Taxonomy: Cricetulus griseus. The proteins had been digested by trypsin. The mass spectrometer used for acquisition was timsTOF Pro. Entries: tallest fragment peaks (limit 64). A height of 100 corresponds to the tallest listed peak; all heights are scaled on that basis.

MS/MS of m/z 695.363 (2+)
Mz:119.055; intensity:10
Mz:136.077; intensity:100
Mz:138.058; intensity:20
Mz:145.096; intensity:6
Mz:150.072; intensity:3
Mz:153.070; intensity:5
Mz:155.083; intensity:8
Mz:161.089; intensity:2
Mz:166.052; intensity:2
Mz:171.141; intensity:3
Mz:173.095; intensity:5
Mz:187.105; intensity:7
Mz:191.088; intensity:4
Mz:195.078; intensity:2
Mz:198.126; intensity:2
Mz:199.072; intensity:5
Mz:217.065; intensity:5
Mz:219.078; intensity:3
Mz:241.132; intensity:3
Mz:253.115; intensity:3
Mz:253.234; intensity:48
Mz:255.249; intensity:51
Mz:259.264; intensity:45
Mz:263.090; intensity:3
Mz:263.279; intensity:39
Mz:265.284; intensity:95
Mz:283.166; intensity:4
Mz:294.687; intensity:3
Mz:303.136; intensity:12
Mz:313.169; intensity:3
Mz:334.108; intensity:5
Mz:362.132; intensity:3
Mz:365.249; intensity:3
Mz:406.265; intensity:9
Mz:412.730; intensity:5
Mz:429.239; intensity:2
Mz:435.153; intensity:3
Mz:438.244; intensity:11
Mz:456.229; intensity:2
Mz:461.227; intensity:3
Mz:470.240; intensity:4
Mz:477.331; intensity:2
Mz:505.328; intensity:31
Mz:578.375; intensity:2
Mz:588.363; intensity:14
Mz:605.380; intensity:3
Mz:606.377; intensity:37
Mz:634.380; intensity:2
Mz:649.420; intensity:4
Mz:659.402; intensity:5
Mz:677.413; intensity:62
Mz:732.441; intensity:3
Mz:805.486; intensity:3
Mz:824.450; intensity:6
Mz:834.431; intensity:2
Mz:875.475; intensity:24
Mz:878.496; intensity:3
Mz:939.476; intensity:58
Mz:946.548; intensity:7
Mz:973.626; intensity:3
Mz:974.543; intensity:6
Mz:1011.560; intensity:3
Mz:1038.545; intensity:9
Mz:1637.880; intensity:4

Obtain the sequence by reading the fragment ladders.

The neutral mass is 1388.711 Da for the 2+ precursor at m/z 695.363.

b series, N-terminal end first, starting from the mass of a proton (1.007):
b1 406.265: +405.258 = T with the terminal +304.21
b2 505.328: +99.063 = V
b3 606.377: +101.049 = T
b4 677.413: +71.036 = A
b5 824.450: +147.037 = M(+15.99)
b6 939.476: +115.026 = D
b7 1038.545: +99.069 = V
Remainder from the last b ion to MH+ minus water: 333.16 = a gap (could be F + W, in either order)

Reading, N- to C-terminus: [TMTpro]-TVTAM[Oxidation]DV{333.16} (unresolved stretches are given as masses).

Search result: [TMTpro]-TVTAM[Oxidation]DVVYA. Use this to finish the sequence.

Gap 333.16 -> VYA (333.169)
Total: 1388.718 Da calculated, 1388.711 Da from the precursor.

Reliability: almost certain
Peak labels:
136.077 → Y immonium
219.078 → int AM[Oxidation]
253.115 → y2+
334.108 → int AM[Oxidation]D
406.265 → b1+
435.153 → int TAM[Oxidation]D
477.331 → a2+
505.328 → b2+
588.363 → b3-H2O+
606.377 → b3+
649.420 → a4+
659.402 → b4-H2O+
677.413 → b4+
824.450 → b5+
875.475 → b6-CH4SO+
939.476 → b6+
974.543 → b7-CH4SO+
1038.545 → b7+